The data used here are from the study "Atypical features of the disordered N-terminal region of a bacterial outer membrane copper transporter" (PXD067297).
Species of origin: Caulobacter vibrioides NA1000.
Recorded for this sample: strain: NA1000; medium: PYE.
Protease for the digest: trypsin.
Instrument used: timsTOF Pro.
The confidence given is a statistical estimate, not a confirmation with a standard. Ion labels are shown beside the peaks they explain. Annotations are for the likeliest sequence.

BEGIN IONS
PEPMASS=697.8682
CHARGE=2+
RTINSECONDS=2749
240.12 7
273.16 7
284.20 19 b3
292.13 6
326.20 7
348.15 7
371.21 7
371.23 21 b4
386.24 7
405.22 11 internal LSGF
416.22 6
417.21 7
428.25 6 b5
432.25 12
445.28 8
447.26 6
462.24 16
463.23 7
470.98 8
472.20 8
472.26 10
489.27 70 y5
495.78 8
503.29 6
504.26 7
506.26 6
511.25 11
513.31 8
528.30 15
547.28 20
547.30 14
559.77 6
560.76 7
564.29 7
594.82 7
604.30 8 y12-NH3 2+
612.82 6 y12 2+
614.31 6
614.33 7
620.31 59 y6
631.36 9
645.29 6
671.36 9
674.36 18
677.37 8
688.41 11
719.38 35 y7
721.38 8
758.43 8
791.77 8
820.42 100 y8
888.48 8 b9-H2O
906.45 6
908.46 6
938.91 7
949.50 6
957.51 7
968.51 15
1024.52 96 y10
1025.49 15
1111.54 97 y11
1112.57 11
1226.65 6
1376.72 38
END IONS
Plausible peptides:
1. GLLSGFTVMGPTSK: 99%
Mods: none
Monoisotopic mass: 1393.7275 Da
Intensity explained: 53%
Bond coverage: 8 of 13
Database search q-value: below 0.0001
From protein: O-antigen membrane transport protein (CCNA_01224, A0A0H3C6T7)
Taxon: Caulobacter vibrioides
Residues the ladder does not order: G1-L2, G10-K14